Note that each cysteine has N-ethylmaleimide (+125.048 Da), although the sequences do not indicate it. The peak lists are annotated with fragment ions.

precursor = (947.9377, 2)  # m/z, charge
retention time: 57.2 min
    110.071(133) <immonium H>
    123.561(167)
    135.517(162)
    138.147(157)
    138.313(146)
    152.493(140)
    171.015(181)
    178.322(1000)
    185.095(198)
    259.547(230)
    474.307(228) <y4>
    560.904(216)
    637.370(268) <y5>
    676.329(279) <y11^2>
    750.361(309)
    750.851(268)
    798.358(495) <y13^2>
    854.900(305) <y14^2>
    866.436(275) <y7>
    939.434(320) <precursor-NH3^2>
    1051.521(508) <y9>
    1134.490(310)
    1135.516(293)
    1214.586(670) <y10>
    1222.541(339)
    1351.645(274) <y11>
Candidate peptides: {"WLDEHYNANDYSIVR": "high, 99%"}
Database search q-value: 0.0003
Residues the ladder does not order: D3-E4, N7-A8, N9-D10, S12-R15

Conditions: Species listed for the study: Yarrowia lipolytica and Rhodotorula toruloides. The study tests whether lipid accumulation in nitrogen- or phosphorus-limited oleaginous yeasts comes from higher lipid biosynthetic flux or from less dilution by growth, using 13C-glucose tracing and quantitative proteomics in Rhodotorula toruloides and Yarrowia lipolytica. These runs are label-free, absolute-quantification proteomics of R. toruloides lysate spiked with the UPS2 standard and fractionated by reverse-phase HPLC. Sample details: strain: IFO0880; material: cells; method: label-free data-dependent acquisition, Orbitrap Fusion Lumos. The peptides result from digestion with trypsin. Fragmentation: HCD.